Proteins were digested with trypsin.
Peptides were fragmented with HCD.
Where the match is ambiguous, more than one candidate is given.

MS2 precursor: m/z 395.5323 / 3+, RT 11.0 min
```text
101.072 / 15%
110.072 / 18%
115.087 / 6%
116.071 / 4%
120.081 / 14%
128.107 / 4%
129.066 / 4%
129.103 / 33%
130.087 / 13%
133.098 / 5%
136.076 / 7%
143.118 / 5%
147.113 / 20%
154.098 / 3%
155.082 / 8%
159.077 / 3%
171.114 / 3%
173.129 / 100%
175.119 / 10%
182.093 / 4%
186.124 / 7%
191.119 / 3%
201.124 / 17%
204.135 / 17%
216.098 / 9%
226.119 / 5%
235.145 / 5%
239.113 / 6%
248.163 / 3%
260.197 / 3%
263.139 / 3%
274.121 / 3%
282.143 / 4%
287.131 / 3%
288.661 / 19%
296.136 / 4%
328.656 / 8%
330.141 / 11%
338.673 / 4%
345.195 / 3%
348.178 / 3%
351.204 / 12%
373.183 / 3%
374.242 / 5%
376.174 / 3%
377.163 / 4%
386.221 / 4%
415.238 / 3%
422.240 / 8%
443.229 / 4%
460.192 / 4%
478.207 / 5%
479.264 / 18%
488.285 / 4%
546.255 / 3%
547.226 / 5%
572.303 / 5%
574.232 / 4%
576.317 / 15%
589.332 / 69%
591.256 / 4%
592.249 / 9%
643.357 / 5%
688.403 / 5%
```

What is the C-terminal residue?
Lysine, written K.

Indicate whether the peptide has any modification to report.
No modification to report.

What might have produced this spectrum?
- QQHTNPGAFGK (confidence 0.99)

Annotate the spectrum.
- 147.113: y1
- 204.135: y2
- 351.204: y3
- 422.240: y4
- 479.264: y5
- 576.317: y6
- 288.661: y6(2+)
- 129.103: y1-H2O
- 130.087: y1-NH3
- 186.124: y2-H2O
- 239.113: b2-H2O
- 376.174: b3-H2O
- 377.163: b3-NH3
- 478.207: b4-NH3
- 592.249: b5-NH3
- 296.136: b5-H2O(2+)
- 101.072: a1
- 226.119: internal-PGA
- 110.072: imm H
- 120.081: imm F

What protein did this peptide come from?
Nucleoside diphosphate-linked moiety X motif 6 (NUDT6, P53370), residues 210 to 220.